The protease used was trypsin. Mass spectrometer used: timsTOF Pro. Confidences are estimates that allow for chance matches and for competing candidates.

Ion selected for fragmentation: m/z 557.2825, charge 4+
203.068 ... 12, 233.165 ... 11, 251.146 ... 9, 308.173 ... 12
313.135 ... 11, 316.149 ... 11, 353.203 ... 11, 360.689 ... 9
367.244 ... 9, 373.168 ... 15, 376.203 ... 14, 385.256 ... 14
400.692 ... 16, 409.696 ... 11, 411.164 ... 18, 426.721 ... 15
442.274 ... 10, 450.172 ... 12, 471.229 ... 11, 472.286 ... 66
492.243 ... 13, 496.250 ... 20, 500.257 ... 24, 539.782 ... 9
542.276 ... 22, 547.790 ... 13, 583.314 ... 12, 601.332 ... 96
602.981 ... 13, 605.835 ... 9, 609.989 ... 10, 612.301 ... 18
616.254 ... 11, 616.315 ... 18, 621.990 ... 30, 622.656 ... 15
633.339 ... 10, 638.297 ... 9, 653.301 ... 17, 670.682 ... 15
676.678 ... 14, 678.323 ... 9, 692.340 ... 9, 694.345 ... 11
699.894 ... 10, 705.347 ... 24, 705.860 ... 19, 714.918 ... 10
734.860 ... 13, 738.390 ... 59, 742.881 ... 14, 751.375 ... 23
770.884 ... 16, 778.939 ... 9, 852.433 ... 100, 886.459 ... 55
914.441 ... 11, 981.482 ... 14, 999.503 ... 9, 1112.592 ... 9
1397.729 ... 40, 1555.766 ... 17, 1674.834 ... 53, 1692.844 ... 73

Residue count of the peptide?
Residues: 20.

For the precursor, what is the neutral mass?
2225.101 Da, from (m/z − 1.00728) × 4.

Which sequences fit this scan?
EAYGIHASN[Deamidated]GILFNHESPLR
Estimated confidence: 0.85
Close rivals: EAYGIHASNGILFNHESPLR via the M+1 peak - 0.10

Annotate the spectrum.
y7 at 852.433, y5 at 601.332, y15 at 1692.844, y4 at 472.286, y6 at 738.390, y15-18 at 1674.834, y12 at 1397.729, y8^2 at 500.257, int. HASN[Deamidated] at 411.164, b6-18 at 653.301, y7^2 at 426.721, y3 at 385.256, y13^2 at 742.881, y9-18^2 at 547.790, int. SN[Deamidated] at 203.068, int. GIH at 308.173, y11-17^2 at 633.339, y8 at 999.503, y3-18 at 367.244, y9 at 1112.592

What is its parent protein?
GDP-mannose 4,6-dehydratase (gmd, A0A0H3C5Y5), residues 178 to 197.

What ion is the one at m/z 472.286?
mz=472.286; ion=y4; description=the last 4 residues (SPLR), charge 1+

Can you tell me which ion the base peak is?
At m/z 852.433: y7, corresponding to the last 7 residues (NHESPLR), charge 1+.

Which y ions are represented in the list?
y3, y4, y5, y6, y7, y8, y9, y12, y13 and y15.